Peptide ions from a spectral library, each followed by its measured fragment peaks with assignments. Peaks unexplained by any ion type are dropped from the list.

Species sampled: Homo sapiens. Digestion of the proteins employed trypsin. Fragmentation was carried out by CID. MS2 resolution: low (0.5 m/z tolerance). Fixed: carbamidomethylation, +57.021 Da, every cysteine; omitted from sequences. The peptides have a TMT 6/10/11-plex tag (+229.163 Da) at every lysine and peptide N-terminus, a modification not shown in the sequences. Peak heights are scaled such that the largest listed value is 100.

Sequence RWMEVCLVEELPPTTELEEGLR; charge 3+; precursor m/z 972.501
603.1 6 y(5)
621.5 39 y(11)^2
652.3 3 b(8)^2
717.0 14 b(9)^2
781.7 66 b(10)^2
838.2 100 b(11)^2
886.7 8 b(12)^2
946.3 2 y(8)
947.3 1 y(8) M+1
1144.4 7 y(10)
1223.6 2 y(11)-18
1241.6 43 y(11)
1354.7 2 y(12)
1674.9 7 b(11)
ID confidence: 99%

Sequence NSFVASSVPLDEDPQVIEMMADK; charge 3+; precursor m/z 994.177
376.3 41 y(1)
491.2 25 y(2)
562.2 27 y(3)
677.2 15 b(4)
693.2 22 y(4)
694.2 11 y(4) M+1
748.3 12 b(5)
824.3 24 y(5)
825.3 11 y(5) M+1
904.4 13 b(7)-18
908.4 13 b(15)^2
922.4 11 b(7)
953.6 34 y(6)
958.4 42 b(16)^2
980.8 100 y(15)^2
1003.5 27 b(8)-18
1004.5 14 b(8)-18 M+1
1014.7 11 b(17)^2
1021.4 96 b(8)
1022.5 62 b(8) M+1
1066.4 20 y(7)
1067.5 12 y(7) M+1
1079.2 11 b(18)^2
1144.7 16 b(19)^2
1245.8 15 b(21)^2
1303.6 11 b(22)^2
ID confidence: 99%

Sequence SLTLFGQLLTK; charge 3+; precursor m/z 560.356
376.2 90 y(1)
377.2 11 y(1) M+1
396.3 14 b(5)^2
424.7 8 b(6)^2
430.2 4 b(2)
477.3 100 y(2)
478.4 14 y(2) M+1
488.9 26 b(7)^2
545.4 99 b(8)^2
554.4 29 p-18^3
590.3 48 y(3)
591.3 11 y(3) M+1
602.0 83 b(9)^2
644.4 13 b(4)
652.4 71 b(10)^2
685.4 6 y(4)-18
703.3 5 y(4)
976.4 9 b(7)
977.3 5 b(7) M+1
ID confidence: 99%

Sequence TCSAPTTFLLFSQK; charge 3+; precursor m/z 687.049
376.3 59 y(1)
377.3 11 y(1) M+1
487.3 5 y(2)-17
504.3 33 y(2)
505.3 12 y(2) M+1
539.3 15 b(8)-18^2
548.6 23 b(8)^2
573.2 6 y(3)-18
574.3 7 y(3)-17
591.3 41 y(3)
592.3 15 y(3) M+1
605.2 99 b(9)^2
649.2 12 b(4)
650.2 4 b(4) M+1
661.7 100 b(10)^2
735.2 72 b(11)^2
738.3 28 y(4)
739.3 16 y(4) M+1
778.7 44 b(12)^2
851.4 6 y(5)
ID confidence: 99%